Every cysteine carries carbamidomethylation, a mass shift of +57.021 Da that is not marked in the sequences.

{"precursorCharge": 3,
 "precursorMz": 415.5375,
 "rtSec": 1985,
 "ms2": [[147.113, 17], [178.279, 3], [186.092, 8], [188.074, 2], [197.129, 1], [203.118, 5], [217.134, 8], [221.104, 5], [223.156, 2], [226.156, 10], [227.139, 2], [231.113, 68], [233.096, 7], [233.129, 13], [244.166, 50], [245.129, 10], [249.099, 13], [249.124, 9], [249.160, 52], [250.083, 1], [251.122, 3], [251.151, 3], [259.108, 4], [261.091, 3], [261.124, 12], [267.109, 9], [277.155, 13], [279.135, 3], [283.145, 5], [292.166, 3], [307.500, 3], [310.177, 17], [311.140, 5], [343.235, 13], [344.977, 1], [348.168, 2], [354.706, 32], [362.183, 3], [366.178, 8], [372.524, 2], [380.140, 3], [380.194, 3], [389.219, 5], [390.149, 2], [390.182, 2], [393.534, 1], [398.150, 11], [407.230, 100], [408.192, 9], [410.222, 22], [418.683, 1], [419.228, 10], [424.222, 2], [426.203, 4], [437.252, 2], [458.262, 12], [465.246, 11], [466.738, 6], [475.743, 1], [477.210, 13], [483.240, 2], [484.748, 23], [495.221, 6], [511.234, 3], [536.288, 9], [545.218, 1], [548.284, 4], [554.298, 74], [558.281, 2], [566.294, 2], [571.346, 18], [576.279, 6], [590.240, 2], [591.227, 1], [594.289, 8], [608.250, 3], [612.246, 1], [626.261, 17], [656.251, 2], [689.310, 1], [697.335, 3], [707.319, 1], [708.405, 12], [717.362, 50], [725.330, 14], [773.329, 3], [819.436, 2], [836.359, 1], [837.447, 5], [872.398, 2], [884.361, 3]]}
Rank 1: EFMEHIDVPK - 99%
Modifications: none
Formula: C56H85N13O17S
Precursor error: -0.0 ppm
Cleavages seen: 9 of 9
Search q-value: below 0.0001
From protein: M-phase phosphoprotein 9 (MPHOSPH9, Q99550)
Position in protein: 217-226
Taxon: Homo sapiens
Measured neutral mass: 1243.591 Da
Assignments:
y_1 147.113
y_2 244.166
y_3 343.235
y_4 458.262
y_5 571.346
y_6 708.405
y_6^2+ 354.706
y_7 837.447
y_7^2+ 419.228
y_8^2+ 484.748
y_9^2+ 558.281
y_9^3+ 372.524
y_2-H2O 226.156
y_2-NH3 227.139
y_7-H2O 819.436
y_7-H2O^2+ 410.222
y_8-H2O^2+ 475.743
b_2-H2O 259.108
b_3-H2O 390.149
b_5-H2O 656.251
b_7-H2O 884.361
a_2 249.124
internal-EHI-H2O 362.183
internal-HID 366.178
internal-MEH-H2O 380.140
internal-EHI 380.194
internal-MEH 398.150
internal-HIDV 465.246
internal-EHID 495.221
internal-MEHI 511.234
internal-FMEH 545.218

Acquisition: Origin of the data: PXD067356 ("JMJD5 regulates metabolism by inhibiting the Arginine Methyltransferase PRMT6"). The study's record names Homo sapiens and Mus musculus. Experimental condition: genotype: JMJD5 catalytically dead mutant. Digestion protease: trypsin. MS2 spectra: HCD, acquired on Orbitrap Fusion Lumos.